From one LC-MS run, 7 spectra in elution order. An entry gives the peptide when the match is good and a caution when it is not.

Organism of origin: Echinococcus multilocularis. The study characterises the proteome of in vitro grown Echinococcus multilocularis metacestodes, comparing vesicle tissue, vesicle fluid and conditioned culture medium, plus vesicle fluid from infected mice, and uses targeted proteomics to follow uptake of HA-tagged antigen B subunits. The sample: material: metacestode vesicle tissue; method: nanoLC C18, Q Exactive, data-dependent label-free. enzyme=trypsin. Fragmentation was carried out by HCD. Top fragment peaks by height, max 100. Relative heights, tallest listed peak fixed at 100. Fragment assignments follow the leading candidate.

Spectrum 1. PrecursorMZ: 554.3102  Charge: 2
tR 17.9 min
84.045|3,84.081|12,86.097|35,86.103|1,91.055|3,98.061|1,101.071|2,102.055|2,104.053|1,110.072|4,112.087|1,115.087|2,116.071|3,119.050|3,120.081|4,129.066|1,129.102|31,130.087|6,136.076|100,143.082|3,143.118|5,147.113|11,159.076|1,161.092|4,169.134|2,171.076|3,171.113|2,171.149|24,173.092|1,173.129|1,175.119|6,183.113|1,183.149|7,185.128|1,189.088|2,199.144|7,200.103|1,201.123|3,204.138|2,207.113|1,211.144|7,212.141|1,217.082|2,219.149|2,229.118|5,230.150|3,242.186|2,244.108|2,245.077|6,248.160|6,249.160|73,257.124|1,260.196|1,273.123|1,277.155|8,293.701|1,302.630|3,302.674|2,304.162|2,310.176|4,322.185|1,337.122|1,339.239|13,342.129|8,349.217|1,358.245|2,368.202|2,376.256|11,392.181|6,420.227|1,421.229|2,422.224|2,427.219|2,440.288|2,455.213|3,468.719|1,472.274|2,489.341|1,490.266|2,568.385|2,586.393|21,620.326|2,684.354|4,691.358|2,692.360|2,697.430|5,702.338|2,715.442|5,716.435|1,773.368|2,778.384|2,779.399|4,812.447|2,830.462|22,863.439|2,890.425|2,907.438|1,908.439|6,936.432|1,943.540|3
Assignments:
147.113: y1 +K
248.160: y2 +T
376.256: y3 +K
489.341: y4 +I
586.393: y5 +P
293.701: y5²⁺
715.442: y6 +E
830.462: y7 +D
943.540: y8 +I
472.274: y8²⁺
277.155: b2 +YI
392.181: b3 +D
129.102: y1-H2O
130.087: y1-NH3
230.150: y2-H2O
358.245: y3-H2O
568.385: y5-H2O
697.430: y6-H2O
349.217: y6-H2O²⁺
812.447: y7-H2O
421.229: b7-H2O²⁺
249.160: a2
183.149: internal PI-CO
201.123: internal ID-CO
211.144: internal PI
217.082: internal DE-CO
229.118: internal ID
242.186: internal IK
245.077: internal DE
339.239: internal PIK
342.129: internal DEP
440.288: internal PIKT
455.213: internal IDEP
84.045: immonium E-H2O
84.081: immonium K-NH3
86.097: immonium L/I
102.055: immonium E
136.076: immonium Y
Matches:
* YIDEPIKTK picked at isotope +1 (confidence 0.99)
Chemical formula: C51H83N11O16
Monoisotopic mass: 1105.6019 Da
Protein match: Glutathione S transferase (EmuJ_000685900, A0A068Y7Y4)
Location: 21-29
Measured neutral mass: 1106.606 Da (M+1 peak)

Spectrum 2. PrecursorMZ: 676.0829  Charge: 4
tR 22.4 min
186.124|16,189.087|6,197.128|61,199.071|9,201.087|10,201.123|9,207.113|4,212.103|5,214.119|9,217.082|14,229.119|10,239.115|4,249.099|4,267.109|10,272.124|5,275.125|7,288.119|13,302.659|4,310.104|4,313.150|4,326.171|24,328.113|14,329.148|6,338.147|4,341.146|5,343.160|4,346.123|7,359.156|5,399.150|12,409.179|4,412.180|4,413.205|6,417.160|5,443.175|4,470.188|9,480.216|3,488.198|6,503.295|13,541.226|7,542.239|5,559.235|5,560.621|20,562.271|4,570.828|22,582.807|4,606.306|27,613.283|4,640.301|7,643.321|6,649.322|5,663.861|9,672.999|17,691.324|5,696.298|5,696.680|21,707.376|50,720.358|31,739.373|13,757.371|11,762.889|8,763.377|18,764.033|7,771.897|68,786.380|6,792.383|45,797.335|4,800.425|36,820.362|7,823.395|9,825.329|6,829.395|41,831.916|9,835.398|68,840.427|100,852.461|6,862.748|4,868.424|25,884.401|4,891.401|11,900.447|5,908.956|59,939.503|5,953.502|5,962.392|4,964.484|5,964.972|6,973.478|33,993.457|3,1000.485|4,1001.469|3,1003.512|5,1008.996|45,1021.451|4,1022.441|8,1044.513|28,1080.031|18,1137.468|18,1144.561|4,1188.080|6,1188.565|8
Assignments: no ion series assigned
Matches: unassigned
Measured neutral mass: 2700.302 Da

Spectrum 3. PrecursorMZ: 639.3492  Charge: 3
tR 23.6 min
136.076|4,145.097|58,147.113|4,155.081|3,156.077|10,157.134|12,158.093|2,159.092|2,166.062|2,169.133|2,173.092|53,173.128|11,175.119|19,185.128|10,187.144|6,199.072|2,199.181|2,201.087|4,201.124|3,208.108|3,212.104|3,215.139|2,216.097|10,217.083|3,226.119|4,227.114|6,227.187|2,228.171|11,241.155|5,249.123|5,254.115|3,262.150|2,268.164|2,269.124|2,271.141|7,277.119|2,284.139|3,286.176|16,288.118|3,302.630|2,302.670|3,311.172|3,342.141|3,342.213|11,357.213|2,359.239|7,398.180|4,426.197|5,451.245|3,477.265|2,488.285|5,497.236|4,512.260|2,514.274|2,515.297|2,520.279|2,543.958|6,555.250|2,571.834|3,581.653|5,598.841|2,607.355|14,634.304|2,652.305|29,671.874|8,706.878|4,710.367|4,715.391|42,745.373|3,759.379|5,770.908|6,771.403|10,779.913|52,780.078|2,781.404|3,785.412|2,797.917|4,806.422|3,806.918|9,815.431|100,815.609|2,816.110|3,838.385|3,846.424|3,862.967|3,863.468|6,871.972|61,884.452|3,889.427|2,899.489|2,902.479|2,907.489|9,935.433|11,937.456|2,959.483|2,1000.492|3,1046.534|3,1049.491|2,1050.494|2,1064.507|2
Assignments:
175.119: y1 +R
359.239: y3 +LA
488.285: y4 +E
451.245: y7²⁺ +RQE
515.297: y8²⁺ +K
571.834: y9²⁺ +L
607.355: y10²⁺ +A
671.874: y11²⁺ +E
715.391: y12²⁺ +S
779.913: y13²⁺ +E
815.431: y14²⁺ +A
543.958: y14³⁺
871.972: y15²⁺ +L
581.653: y15³⁺
907.489: y16²⁺ +A
173.092: b2 +TA
286.176: b3 +L
357.213: b4 +A
158.093: y1-NH3
342.213: y3-NH3
884.452: y7-NH3
598.841: y10-NH3²⁺
706.878: y12-NH3²⁺
770.908: y13-H2O²⁺
771.403: y13-NH3²⁺
806.422: y14-H2O²⁺
806.918: y14-NH3²⁺
862.967: y15-H2O²⁺
155.081: b2-H2O
268.164: b3-H2O
145.097: a2
157.134: internal AL-CO
185.128: internal AL
199.072: internal ES-H2O
201.087: internal AE
217.083: internal ES
288.118: internal AES
863.468: y15-H2O²⁺ M+1
Matches:
* TALAESEALKRQEELAR picked at isotope +1 (confidence 0.99)
Chemical formula: C80H139N25O29
Monoisotopic mass: 1914.0171 Da
Protein match: Tropomyosin 2 (tpm2, B8ZWJ6)
Location: 206-222
Measured neutral mass: 1915.026 Da (M+1 peak)

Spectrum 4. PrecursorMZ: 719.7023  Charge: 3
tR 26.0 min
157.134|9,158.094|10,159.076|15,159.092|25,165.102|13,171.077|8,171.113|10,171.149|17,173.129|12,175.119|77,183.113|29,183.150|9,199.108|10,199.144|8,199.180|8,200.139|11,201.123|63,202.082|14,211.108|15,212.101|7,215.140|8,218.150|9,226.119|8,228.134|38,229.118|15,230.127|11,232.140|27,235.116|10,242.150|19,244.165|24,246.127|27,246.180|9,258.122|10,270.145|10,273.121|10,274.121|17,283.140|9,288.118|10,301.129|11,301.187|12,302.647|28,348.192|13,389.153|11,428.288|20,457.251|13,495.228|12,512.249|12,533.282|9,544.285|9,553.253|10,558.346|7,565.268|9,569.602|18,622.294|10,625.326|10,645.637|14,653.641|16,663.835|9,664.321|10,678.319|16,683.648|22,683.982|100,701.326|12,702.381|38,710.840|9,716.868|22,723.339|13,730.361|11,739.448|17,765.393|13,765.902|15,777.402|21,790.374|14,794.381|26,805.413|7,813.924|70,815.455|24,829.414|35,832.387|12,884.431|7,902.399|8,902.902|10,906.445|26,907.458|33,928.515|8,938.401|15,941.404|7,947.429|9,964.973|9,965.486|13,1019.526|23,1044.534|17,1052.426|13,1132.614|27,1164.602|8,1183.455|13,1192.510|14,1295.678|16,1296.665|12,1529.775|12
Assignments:
175.119: y1 +R
777.402: y6
906.445: y7 +E
1019.526: y8 +I
1132.614: y9 +L
1295.678: y10 +Y
716.868: y11²⁺ +H
1529.775: y12 +P
765.393: y12²⁺
813.924: y13²⁺ +P
964.973: y16²⁺ +STN
228.134: b2 +LN
158.094: y1-NH3
805.413: y13-NH3²⁺
211.108: b2-NH3
512.249: b5-H2O
200.139: a2
Matches:
* LNSTNPPHYLIESC[Carbamidomethyl]INKR picked at isotope +1 (confidence 0.98)
Chemical formula: C93H150N28O29S
Monoisotopic mass: 2155.0844 Da
Protein match: Lysine specific demethylase 5B (EmuJ_000516400, A0A068Y6Q8)
Location: 49-66
Measured neutral mass: 2156.085 Da (M+1 peak)

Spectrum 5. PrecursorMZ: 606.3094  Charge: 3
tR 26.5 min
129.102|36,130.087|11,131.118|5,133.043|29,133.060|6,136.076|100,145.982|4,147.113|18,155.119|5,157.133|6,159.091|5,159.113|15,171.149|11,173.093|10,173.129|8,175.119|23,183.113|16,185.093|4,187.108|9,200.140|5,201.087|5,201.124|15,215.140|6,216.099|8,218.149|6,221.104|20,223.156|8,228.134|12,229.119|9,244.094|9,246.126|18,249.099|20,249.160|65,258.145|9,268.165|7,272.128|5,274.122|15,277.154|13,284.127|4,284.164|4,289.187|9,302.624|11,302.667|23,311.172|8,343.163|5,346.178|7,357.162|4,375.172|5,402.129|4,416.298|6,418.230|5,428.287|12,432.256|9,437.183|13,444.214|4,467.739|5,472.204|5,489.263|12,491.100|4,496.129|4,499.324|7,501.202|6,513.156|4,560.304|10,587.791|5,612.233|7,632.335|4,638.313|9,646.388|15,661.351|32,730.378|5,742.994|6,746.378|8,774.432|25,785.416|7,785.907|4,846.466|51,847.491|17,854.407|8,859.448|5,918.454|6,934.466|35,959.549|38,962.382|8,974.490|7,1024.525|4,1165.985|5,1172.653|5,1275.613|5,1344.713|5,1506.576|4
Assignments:
175.119: y1 +R
416.298: y3 +LK
646.388: y5 +TE
846.466: y7 +AE
959.549: y8 +I
1172.653: y10 +NV
1344.713: y12 +GD
730.378: y13²⁺ +D
229.119: b2 +ID
472.204: b4 +QD
200.140: y3-NH3²⁺
201.124: a2
Matches:
* IDQDGDNVIAETELKR picked at isotope +1 (confidence 0.99)
Chemical formula: C75H126N22O30
Monoisotopic mass: 1814.9010 Da
Protein match: Reticulocalbin-3 (EmuJ_000781500, A0A068YDE7)
Location: 76-91
Measured neutral mass: 1815.906 Da (M+1 peak)

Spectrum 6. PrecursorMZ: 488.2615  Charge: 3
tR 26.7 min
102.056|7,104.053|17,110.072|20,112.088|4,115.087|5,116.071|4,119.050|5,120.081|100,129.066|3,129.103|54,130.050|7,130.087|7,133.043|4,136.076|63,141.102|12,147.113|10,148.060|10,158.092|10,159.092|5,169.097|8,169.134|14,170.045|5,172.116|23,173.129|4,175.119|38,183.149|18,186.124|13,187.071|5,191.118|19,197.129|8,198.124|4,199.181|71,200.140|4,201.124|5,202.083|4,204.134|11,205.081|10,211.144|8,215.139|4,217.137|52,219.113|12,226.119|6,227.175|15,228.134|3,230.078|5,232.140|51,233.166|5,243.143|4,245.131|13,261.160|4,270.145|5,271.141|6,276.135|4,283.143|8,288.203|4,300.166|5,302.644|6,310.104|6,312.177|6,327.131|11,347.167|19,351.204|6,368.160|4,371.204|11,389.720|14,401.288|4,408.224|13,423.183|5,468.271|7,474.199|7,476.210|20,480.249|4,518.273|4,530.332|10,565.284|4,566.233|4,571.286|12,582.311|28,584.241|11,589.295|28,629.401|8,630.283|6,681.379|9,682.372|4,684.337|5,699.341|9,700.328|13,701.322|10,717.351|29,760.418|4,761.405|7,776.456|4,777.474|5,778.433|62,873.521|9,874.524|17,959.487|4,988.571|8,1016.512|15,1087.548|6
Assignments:
175.119: y1 +R
312.177: y2 +H
468.271: y4 +GV
582.311: y5 +N
681.379: y6 +V
778.433: y7 +P
389.720: y7²⁺
988.571: y9 +PL
245.131: b2 +MI
474.199: b4 +ND
684.337: b6 +PL
158.092: y1-NH3
565.284: y5-NH3
283.143: y5-NH3²⁺
761.405: y7-NH3
217.137: a2
271.141: internal VNG
327.131: internal NDP
104.053: immonium M
110.072: immonium H
112.088: immonium R-NH3
Matches:
* MINDPLPVNGVHR picked at isotope +1 (confidence 0.99)
Chemical formula: C63H104N20O18S
Monoisotopic mass: 1460.7558 Da
Measured neutral mass: 1461.763 Da (M+1 peak)

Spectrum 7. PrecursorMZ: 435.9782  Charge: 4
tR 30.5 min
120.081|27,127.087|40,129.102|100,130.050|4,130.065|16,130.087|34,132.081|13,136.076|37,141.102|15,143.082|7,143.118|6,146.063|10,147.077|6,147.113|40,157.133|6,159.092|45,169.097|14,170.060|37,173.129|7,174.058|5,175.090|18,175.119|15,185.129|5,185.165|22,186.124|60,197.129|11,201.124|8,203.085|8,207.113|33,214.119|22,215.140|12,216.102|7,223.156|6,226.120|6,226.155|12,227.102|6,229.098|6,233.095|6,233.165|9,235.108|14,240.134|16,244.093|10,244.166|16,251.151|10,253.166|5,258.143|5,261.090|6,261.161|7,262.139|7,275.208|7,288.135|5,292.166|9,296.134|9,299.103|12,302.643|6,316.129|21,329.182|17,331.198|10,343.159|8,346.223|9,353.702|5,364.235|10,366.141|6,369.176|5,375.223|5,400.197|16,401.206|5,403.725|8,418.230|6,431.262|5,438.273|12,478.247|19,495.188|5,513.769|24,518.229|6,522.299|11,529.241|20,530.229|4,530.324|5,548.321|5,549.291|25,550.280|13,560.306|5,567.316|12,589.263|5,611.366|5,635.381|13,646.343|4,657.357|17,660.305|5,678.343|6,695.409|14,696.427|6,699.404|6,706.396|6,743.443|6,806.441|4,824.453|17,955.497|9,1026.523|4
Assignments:
147.113: y1 +K
275.208: y2 +K
438.273: y3 +Y
567.316: y4 +E
695.409: y5 +K
824.453: y6 +E
955.497: y7 +M
478.247: y7²⁺
1026.523: y8 +A
513.769: y8²⁺
549.291: y9²⁺ +A
214.119: b2 +NV
400.197: b3 +W
529.241: b4 +E
129.102: y1-H2O
130.087: y1-NH3
550.280: y4-NH3
806.441: y6-H2O
403.725: y6-H2O²⁺
186.124: a2
518.229: internal MEKE
136.076: immonium Y
159.092: immonium W
Matches:
* NVWEIAAMEKEYKK picked at isotope +2 (confidence 0.99)
Chemical formula: C79H123N19O23S
Monoisotopic mass: 1737.8760 Da
Protein match: Annexin (EmuJ_000193700, A0A087W0H7)
Location: 238-251
Measured neutral mass: 1739.884 Da (M+2 peak)